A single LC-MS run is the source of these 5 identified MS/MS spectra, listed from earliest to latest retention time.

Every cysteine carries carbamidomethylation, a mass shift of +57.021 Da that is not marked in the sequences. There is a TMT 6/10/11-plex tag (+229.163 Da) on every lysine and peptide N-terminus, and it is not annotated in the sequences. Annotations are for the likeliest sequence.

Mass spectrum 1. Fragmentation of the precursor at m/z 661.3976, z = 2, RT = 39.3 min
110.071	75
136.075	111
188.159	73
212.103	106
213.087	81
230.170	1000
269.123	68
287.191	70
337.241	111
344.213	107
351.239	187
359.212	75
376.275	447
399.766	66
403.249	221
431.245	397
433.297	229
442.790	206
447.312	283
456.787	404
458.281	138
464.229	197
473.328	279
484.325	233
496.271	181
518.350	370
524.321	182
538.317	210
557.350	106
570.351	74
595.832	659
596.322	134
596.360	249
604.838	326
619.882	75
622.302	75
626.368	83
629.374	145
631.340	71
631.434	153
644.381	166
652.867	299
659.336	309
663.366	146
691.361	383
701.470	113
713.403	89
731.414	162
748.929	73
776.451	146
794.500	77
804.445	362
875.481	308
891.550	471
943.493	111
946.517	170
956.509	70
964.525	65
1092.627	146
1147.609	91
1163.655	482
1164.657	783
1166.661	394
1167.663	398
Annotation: {"y1 +K": 376.275, "y2 +A": 447.312, "y3 +A": 518.350, "y4 +I": 631.434, "y5 +Y": 794.500, "y6 +P": 891.550, "b1 +G": 287.191, "b2 +G": 344.213, "b3 +S": 431.245, "b5 +PY": 691.361, "b6 +I": 804.445, "b7 +A": 875.481, "b8 +A": 946.517, "a3": 403.249, "a5": 663.366, "a6": 776.451, "imm. Y": 136.075, "tag ion": 230.170}
Likeliest peptide: GGSPYIAAK - 99%
Mods: only the fixed ones
Elemental formula: C55[13C]8H102N12[15N]2O16
Mass error: -0.1 ppm
Backbone bonds with an ion: 8 of 8
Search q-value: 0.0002
Protein's organism: Felis catus

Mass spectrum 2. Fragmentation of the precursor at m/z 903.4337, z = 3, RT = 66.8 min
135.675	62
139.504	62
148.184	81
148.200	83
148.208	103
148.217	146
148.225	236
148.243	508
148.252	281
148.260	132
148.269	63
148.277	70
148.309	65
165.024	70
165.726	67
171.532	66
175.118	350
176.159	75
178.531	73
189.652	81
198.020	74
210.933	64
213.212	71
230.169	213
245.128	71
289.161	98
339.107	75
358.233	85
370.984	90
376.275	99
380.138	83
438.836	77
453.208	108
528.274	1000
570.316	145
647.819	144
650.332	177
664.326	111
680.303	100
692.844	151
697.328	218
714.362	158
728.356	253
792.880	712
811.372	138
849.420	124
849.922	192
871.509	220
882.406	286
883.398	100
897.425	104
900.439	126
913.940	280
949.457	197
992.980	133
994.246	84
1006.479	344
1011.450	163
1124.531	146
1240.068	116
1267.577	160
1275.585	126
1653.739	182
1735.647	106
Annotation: {"y1 +R": 175.118, "y3 +YD": 453.208, "y5 +PF": 697.328, "y6 +N": 811.372, "y7 +A": 882.406, "y8 +E": 1011.450, "y9 +L": 1124.531, "y16": 1653.739, "b10++": 528.274, "b14++": 664.326, "b15++ +G": 692.844, "b16++ +A": 728.356, "b17++ +E": 792.880, "b18++ +L": 849.420, "b19++ +E": 913.940, "b20++ +A": 949.457, "b21++ +N": 1006.479, "b25++": 1267.577, "y5-NH3": 680.303, "b4-NH3": 570.316, "prec-H2O+++": 897.425, "int PF": 245.128, "tag ion": 230.169, "b18++ iso1": 849.922}
Likeliest peptide: GSGRPAGGADGSGAGAELEANPFYDR - 90%
Mods: only the fixed ones
Elemental formula: C111[13C]4H175N34[15N]O41
Mass error: +0.1 ppm
Backbone bonds with an ion: 11 of 25
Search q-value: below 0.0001
Protein's organism: Felis catus

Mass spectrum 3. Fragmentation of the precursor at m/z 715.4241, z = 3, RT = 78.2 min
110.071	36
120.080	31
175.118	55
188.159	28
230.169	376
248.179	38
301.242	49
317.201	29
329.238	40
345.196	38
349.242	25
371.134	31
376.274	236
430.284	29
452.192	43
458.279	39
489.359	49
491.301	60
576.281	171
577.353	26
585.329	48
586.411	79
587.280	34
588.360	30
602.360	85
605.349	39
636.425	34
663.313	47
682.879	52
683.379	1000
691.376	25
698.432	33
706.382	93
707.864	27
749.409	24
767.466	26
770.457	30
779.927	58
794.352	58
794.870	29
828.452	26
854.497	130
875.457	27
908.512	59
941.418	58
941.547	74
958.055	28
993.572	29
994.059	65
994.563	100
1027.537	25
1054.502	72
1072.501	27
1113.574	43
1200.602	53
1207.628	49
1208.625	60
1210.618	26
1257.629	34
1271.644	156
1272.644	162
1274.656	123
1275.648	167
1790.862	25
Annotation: {"y1 +K": 376.274, "y2 +L": 489.359, "y3 +P": 586.411, "y6 +PEE": 941.547, "y8++ +PK": 698.432, "y10++ +GS": 770.457, "y12++ +FE": 908.512, "b1 +V": 329.238, "b3 +FE": 605.349, "b7++": 602.360, "b10++ +PEE": 779.927, "b11++ +P": 828.452, "a1": 301.242, "a3": 577.353, "imm. F": 120.080, "tag ion": 230.169}
Likeliest peptide: VFEGSPKPEEPLK - 99%
Mods: only the fixed ones
Elemental formula: C91[13C]12H165N18[15N]3O27
Mass error: +0.3 ppm
Backbone bonds with an ion: 7 of 12
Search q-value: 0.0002
Protein's organism: Felis catus

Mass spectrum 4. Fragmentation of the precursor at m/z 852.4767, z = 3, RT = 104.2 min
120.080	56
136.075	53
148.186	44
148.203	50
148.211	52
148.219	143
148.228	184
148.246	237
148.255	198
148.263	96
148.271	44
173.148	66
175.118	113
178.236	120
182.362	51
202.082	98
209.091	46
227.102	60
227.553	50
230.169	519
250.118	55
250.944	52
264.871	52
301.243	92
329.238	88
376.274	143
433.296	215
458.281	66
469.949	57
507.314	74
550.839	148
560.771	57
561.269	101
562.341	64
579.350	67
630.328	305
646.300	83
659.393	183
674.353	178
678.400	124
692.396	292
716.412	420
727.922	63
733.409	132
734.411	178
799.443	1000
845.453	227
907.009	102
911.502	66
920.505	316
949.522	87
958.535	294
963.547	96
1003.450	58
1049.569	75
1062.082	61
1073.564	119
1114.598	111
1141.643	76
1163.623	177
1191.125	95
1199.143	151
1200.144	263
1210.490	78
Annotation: {"y1 +K": 376.274, "y2 +G": 433.296, "y3 +E": 562.341, "y4 +P": 659.393, "y5 +G": 716.412, "y6 +E": 845.453, "y7 +I": 958.535, "y8 +D": 1073.564, "y13++": 907.009, "y14++ +L": 963.547, "y16++ +GD": 1049.569, "b1 +V": 329.238, "b2 +E": 458.281, "b4 +GD": 630.328, "b6++ +LK": 550.839, "b7++ +G": 579.350, "b9++ +PE": 692.396, "b11++ +VD": 799.443, "b13++ +IE": 920.505, "b10-NH3++": 733.409, "b13-H2O++": 911.502, "a1": 301.243, "int PE-H2O": 209.091, "int PE": 227.102, "tag ion": 230.169}
Likeliest peptide: VEGDLKGPEVDIEGPEGK - 99%
Mods: only the fixed ones
Elemental formula: C104[13C]12H190N23[15N]3O37
Mass error: -0.6 ppm
Backbone bonds with an ion: 15 of 17
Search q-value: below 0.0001
Protein's organism: Felis catus

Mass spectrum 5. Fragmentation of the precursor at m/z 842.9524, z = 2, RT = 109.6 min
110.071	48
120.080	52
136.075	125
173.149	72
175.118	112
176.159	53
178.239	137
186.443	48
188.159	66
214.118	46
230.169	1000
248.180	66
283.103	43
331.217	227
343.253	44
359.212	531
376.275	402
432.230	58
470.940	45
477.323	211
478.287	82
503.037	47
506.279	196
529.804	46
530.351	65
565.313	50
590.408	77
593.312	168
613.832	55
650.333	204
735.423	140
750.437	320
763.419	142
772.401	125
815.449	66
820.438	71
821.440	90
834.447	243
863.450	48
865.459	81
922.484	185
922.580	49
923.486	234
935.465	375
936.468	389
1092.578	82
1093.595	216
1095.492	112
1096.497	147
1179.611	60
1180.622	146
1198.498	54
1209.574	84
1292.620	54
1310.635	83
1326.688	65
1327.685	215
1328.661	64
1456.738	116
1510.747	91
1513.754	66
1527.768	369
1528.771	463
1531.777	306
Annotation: {"y1 +K": 376.275, "y2 +T": 477.323, "y3 +L": 590.408, "y4 +C": 750.437, "y5 +D": 865.459, "y6 +G": 922.484, "y9 +SGL": 1179.611, "y10 +F": 1326.688, "b1 +E": 359.212, "b2 +F": 506.279, "b3 +S": 593.312, "b4 +G": 650.333, "b5 +L": 763.419, "b6 +G": 820.438, "b7 +D": 935.465, "b8 +C": 1095.492, "a1": 331.217, "a2": 478.287, "a3": 565.313, "a5": 735.423, "imm. F": 120.080, "tag ion": 230.169, "b7 iso1": 936.468, "b8 iso1": 1096.497}
Likeliest peptide: EFSGLGDCLTK - 99%
Mods: only the fixed ones
Elemental formula: C68[13C]8H123N15[15N]2O23S
Mass error: -0.3 ppm
Backbone bonds with an ion: 10 of 10
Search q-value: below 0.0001
Protein's organism: Felis catus

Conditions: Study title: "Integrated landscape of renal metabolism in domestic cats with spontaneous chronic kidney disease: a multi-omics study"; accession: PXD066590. Species sampled: Felis catus. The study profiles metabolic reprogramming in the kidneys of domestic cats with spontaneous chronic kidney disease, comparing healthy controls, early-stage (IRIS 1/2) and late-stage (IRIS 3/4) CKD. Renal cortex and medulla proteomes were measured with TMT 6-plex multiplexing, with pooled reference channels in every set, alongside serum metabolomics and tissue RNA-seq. Recorded for this sample: material: kidney cortex. The enzyme used for digestion was trypsin. Instrument of acquisition: Orbitrap Fusion Lumos.